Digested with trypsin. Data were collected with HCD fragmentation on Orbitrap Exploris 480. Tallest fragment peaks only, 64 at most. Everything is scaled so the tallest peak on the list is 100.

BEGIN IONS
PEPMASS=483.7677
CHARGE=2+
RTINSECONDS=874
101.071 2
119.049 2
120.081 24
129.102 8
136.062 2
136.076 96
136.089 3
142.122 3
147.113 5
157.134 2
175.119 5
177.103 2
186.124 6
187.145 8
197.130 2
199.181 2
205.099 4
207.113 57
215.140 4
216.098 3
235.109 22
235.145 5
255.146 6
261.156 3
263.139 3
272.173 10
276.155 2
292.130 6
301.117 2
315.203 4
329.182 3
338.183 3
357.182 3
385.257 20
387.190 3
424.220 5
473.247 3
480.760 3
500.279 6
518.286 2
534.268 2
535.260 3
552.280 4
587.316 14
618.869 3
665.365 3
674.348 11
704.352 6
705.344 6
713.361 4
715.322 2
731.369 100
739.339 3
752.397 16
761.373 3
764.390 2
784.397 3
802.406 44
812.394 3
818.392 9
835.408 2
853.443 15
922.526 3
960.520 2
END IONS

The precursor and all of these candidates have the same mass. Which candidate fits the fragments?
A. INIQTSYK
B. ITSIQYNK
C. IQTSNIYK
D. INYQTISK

Candidate B. Matched b and y ions: 2 for A, 8 for B, 2 for C and 2 for D.

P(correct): 99%
Fragment annotation: 136.076 is Y immonium; 802.406 is b7-H2O; 752.397 is y6; 853.443 is y7; 187.145 is a2; 129.102 is y1-H2O; 424.220 is y3; 147.113 is y1; 552.280 is y4; 215.140 is b2; 261.156 is y2; 329.182 is SIQ internal; 665.365 is y5; 534.268 is y4-H2O; 197.130 is b2-H2O; 101.071 is Q immonium
Another precursor seems to contribute: YAGSSDLPR, charge 2, m/z 483.24; its peaks: 175.119 is y1; 235.109 is b2; 272.173 is y2; 292.130 is b3; 385.257 is y3; 587.316 is y5; 674.348 is y6; 731.369 is y7